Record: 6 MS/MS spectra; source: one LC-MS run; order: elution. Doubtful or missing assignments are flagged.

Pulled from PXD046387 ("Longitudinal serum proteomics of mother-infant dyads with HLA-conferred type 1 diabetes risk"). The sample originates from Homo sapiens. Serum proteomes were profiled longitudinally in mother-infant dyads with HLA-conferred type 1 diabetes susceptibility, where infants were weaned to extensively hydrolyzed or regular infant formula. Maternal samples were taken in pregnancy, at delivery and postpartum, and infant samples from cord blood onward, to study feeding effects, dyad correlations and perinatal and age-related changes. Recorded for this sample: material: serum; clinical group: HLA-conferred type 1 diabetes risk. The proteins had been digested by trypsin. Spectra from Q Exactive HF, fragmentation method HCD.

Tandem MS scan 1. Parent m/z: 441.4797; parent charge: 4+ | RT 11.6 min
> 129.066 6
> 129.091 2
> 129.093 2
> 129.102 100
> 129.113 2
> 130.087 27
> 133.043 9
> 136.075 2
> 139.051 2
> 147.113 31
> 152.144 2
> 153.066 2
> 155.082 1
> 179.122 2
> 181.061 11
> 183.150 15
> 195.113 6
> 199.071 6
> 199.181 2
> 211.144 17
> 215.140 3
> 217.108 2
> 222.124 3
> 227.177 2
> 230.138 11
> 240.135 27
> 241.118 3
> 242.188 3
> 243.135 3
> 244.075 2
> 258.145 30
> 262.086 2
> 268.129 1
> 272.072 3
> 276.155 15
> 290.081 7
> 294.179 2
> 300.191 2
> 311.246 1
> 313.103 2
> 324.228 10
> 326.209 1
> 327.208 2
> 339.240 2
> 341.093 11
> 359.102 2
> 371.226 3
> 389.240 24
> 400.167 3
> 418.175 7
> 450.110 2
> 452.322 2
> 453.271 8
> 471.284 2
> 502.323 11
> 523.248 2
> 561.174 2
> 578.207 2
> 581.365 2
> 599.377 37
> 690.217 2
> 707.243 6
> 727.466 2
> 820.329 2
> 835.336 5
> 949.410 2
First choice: unknown
Precursor neutral mass: 1761.890 Da

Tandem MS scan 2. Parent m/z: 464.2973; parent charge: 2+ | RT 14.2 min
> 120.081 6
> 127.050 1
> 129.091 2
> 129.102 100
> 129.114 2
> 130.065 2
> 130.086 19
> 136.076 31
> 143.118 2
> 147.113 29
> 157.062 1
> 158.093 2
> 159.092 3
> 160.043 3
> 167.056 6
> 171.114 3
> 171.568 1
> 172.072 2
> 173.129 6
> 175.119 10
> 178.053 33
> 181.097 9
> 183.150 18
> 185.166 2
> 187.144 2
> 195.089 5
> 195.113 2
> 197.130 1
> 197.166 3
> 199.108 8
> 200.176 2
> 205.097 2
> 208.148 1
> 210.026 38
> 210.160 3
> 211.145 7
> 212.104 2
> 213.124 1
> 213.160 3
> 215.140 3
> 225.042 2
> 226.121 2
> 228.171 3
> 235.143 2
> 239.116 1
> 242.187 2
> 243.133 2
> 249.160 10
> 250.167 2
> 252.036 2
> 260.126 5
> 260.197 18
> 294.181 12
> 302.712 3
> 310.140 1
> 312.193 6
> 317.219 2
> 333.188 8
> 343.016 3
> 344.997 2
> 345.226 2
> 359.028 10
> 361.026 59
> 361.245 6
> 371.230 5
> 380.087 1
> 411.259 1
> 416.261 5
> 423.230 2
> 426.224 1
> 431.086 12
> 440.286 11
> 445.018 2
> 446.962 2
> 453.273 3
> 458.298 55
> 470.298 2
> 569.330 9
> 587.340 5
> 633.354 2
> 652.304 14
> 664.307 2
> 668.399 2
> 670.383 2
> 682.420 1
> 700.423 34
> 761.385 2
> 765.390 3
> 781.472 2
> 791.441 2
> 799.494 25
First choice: KVLEPTLK - 0.99
Molecular formula: C43H78N10O12
Explained intensity: 47%
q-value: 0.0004
Protein's organism: Homo sapiens
Precursor neutral mass: 926.580 Da
Matched peaks: y1-H2O 129.102 | y1-NH3 130.086 | y1 147.113 | a2 200.176 | b2-H2O 210.160 | b2-NH3 211.145 | b2 228.171 | y2-H2O 242.187 | y2 260.197 | internal-PTL-H2O 294.181 | internal-PTL 312.193 | y3 361.245 | y4-H2O 440.286 | b4-NH3 453.273 | y4 458.298 | b4 470.298 | y5-H2O 569.330 | y5 587.340 | b6 668.399 | y6-H2O 682.420 | y6 700.423 | y7 799.494

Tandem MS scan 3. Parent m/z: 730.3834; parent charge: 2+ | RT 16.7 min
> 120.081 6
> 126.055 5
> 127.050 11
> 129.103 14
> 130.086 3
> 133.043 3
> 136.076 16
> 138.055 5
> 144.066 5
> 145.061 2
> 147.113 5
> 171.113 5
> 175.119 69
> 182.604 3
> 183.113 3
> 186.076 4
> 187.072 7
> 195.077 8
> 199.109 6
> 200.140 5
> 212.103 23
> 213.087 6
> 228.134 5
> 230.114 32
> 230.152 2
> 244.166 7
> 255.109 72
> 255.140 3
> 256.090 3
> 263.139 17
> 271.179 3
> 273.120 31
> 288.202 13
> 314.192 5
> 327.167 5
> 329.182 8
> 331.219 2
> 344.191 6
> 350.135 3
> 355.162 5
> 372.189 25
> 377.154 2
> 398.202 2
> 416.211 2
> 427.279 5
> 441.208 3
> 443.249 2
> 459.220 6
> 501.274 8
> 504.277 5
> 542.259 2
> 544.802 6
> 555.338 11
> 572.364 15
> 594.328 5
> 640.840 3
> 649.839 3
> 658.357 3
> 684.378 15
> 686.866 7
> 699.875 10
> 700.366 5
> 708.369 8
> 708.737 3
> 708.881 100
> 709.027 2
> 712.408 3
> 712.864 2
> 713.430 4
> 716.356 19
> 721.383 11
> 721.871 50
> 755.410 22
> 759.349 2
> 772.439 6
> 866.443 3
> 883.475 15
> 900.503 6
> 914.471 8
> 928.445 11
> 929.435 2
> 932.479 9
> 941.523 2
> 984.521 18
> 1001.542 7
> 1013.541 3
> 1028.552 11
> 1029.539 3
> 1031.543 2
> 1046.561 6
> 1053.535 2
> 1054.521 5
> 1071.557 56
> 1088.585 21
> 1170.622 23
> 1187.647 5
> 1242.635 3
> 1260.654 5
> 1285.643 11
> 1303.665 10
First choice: [Carbamyl]-TQVSTQAEQLRR - 0.90
Molecular formula: C58H102N22O22
Explained intensity: 59%
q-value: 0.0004
Protein's organism: Homo sapiens
Precursor neutral mass: 1458.752 Da
Matched peaks: b1 145.061 | y1 175.119 | internal-QV-CO 200.140 | internal-TQ-H2O 212.103 | internal-QV 228.134 | internal-TQ 230.114 | b2-H2O 255.109 | b2-NH3 256.090 | b2 273.120 | y2-NH3 314.192 | y2 331.219 | a3 344.191 | b3-NH3 355.162 | b3 372.189 | internal-QVST 416.211 | y3-NH3 427.279 | b4-H2O 441.208 | b4 459.220 | y8++ 501.274 | b5-H2O 542.259 | y9++ 544.802 | y4-NH3 555.338 | y4 572.364 | y10++ 594.328 | y11-NH3++ 649.839 | y11++ 658.357 | y5-NH3 684.378 | precursor-H2O++ 721.383 | precursor-NH3++ 721.871 | y6-NH3 755.410 | b7 759.349 | y6 772.439 | y7-NH3 883.475 | y7 900.503 | y8-NH3 984.521 | y8 1001.542 | y9-NH3 1071.557 | y9 1088.585 | y10-NH3 1170.622 | y10 1187.647 | b11 1285.643

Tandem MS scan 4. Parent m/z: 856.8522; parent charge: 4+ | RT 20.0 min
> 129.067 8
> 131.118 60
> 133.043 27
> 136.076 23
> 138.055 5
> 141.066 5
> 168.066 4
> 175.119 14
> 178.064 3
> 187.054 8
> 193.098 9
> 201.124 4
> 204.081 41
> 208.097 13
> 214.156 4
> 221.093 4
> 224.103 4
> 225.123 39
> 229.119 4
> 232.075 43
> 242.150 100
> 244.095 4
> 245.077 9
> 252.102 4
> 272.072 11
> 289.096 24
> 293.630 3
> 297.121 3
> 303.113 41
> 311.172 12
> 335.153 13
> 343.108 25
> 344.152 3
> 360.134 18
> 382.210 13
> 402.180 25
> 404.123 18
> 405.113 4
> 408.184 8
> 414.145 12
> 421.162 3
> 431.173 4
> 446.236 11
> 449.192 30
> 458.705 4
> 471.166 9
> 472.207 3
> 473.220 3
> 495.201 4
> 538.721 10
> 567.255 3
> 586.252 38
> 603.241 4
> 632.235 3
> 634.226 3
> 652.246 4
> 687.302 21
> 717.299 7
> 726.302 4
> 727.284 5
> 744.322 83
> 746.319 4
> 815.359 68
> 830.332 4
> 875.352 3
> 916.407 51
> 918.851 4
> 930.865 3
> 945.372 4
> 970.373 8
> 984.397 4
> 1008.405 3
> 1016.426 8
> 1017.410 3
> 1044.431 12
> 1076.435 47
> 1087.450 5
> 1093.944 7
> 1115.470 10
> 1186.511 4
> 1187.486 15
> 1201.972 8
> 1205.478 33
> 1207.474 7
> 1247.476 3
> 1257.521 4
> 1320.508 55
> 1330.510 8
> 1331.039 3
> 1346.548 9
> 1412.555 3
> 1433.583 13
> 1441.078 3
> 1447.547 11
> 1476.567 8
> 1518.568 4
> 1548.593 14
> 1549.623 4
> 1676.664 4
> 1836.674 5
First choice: IQC[Carbamidomethyl]AAGYEQSEHNVC[Carbamidomethyl]QDIDEC[Carbamidomethyl]TAGTHNC[Carbamidomethyl]R as its M+1 isotope - 0.90
Molecular formula: C134H207N45O53S4
Explained intensity: 72%
Protein's organism: Homo sapiens
Precursor neutral mass: 3423.380 Da (M+1 peak)
Matched peaks: internal-AG 129.067 | immonium C(cam) 133.043 | immonium Y 136.076 | y1 175.119 | internal-GY-CO 193.098 | internal-DI-CO 201.124 | internal-C[Carbamidomethyl]A-CO 204.081 | a2 214.156 | internal-GY 221.093 | b2-NH3 225.123 | internal-DI 229.119 | internal-C[Carbamidomethyl]A 232.075 | b2 242.150 | internal-QD 244.095 | internal-DE 245.077 | internal-QC[Carbamidomethyl] 289.096 | y4++ 293.630 | internal-C[Carbamidomethyl]AA 303.113 | y2 335.153 | y5++ 344.152 | internal-QC[Carbamidomethyl]A 360.134 | b3 402.180 | internal-C[Carbamidomethyl]QD 404.123 | y7++ 408.184 | internal-QC[Carbamidomethyl]AA 431.173 | y3 449.192 | y8++ 458.705 | internal-QDID 472.207 | b4 473.220 | y9++ 538.721 | y4 586.252 | y10++ 603.241 | y11-NH3++ 652.246 | y5 687.302 | y12++ 717.299 | y6-H2O 726.302 | y6-NH3 727.284 | y6 744.322 | b7-H2O 746.319 | y7 815.359 | y14-NH3++ 830.332 | y8 916.407 | y15++ 918.851 | y25+++ 984.397 | y9 1076.435 | y18++ 1093.944 | y20++ 1201.972 | y10 1205.478 | y11 1320.508 | y12 1433.583 | y14 1676.664

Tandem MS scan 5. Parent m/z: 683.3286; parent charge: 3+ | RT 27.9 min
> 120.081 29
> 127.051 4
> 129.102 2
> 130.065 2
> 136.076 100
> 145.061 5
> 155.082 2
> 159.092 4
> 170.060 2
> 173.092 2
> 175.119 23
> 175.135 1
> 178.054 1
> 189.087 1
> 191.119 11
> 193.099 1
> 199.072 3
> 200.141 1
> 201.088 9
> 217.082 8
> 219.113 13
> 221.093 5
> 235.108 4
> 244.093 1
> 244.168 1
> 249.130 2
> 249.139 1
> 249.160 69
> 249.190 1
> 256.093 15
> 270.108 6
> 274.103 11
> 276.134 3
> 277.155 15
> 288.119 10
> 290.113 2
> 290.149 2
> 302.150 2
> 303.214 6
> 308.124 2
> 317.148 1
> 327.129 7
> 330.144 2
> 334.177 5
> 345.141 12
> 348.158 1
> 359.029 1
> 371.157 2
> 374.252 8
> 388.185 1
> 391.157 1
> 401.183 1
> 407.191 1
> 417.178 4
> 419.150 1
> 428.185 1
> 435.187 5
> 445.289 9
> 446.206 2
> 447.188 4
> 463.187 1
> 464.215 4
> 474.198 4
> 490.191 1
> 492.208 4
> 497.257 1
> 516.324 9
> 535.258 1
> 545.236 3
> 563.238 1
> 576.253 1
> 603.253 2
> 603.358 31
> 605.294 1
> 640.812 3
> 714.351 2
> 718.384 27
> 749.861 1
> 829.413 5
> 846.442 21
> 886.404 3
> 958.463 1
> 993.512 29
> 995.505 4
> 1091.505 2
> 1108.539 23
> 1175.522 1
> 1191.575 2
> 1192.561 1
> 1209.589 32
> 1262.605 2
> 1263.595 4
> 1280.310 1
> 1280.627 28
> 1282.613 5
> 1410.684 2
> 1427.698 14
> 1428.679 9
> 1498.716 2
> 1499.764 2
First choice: LYGSEAFATDFQDSAAAK[Formyl]K - 0.50; LYGSEAFATDFQDS[Formyl]AAAKK - 0.10
The peaks do not settle the modification site.
Precursor neutral mass: 2046.964 Da
Matched peaks, taking the likeliest candidate: immonium F 120.081 | internal-GS-H2O 127.051 | y1-H2O 129.102 | immonium Y 136.076 | internal-GS 145.061 | internal-AT-H2O 155.082 | internal-AT 173.092 | internal-AF-CO 191.119 | internal-YG-CO 193.099 | internal-EA 201.088 | internal-AF 219.113 | internal-YG 221.093 | internal-QD 244.093 | a2 249.160 | b2 277.155 | b3 334.177 | internal-EAF 348.158 | y4 445.289 | y9++ 497.257 | y5 516.324 | y6 603.358 | y11++ 605.294 | y12++ 640.812 | y13++ 714.351 | y7 718.384 | y14++ 749.861 | y8-NH3 829.413 | y8 846.442 | y17++ 886.404 | y9 993.512 | y10-NH3 1091.505 | y10 1108.539 | y11-H2O 1191.575 | y11-NH3 1192.561 | y11 1209.589 | y12-H2O 1262.605 | y12-NH3 1263.595 | y12 1280.627 | y13-NH3 1410.684 | y13 1427.698 | y14 1498.716

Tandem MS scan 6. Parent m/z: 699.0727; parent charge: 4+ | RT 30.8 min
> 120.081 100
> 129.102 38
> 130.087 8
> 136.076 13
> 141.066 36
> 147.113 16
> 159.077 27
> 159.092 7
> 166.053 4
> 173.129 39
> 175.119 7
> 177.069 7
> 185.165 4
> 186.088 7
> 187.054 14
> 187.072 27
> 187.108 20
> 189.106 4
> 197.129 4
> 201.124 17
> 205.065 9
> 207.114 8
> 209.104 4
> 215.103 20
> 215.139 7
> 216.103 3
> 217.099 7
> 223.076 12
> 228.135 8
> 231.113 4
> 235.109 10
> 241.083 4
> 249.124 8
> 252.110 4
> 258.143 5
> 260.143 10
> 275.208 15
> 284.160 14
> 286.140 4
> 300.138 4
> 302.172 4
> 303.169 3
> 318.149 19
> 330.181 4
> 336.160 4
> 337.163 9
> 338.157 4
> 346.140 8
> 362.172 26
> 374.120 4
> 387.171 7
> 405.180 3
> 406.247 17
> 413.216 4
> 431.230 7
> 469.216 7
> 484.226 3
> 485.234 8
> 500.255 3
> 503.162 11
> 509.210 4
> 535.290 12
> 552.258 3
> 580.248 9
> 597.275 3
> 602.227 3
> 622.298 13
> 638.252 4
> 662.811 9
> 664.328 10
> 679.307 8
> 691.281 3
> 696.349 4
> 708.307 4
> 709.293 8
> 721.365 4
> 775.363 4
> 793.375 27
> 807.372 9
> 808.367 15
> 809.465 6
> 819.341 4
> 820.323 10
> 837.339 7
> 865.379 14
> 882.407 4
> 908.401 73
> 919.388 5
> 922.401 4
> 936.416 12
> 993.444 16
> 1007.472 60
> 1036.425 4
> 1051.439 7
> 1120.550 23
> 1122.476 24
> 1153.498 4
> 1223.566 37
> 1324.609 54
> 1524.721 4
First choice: ADVQAHGEGQEFSITCLVDEEEMKK - 0.99
Molecular formula: C117H185N31O44S2
Explained intensity: 76%
Protein's organism: Homo sapiens
Precursor neutral mass: 2792.262 Da
Matched peaks: immonium F 120.081 | y1-H2O 129.102 | y1-NH3 130.087 | y1 147.113 | a2 159.077 | internal-SI-CO 173.129 | internal-TC-CO 177.069 | internal-GQ 186.088 | internal-TC-H2O 187.054 | b2 187.072 | internal-DV-CO 187.108 | internal-CL-CO 189.106 | internal-IT-H2O 197.129 | internal-SI 201.124 | internal-TC 205.065 | internal-FS-CO 207.114 | internal-AH 209.104 | internal-DV 215.103 | internal-IT 215.139 | internal-CL 217.099 | internal-VQ 228.135 | internal-FS 235.109 | a3 258.143 | internal-MK 260.143 | y2 275.208 | internal-SIT-H2O 284.160 | b3 286.140 | internal-ITC-H2O 300.138 | internal-SIT 302.172 | internal-ITC 318.149 | internal-QAH 337.163 | internal-DEE 374.120 | internal-QEF 405.180 | y3 406.247 | internal-ITCL 431.230 | b5 485.234 | internal-DEEE 503.162 | y4 535.290 | y9-NH3++ 552.258 | b6 622.298 | y11++ 662.811 | y5 664.328 | b7 679.307 | y6-H2O 775.363 | y6 793.375 | b8 808.367 | b9 865.379 | y7 908.401 | b10 993.444 | y8 1007.472 | y9 1120.550 | b11 1122.476 | y10 1223.566 | y11 1324.609 | y13 1524.721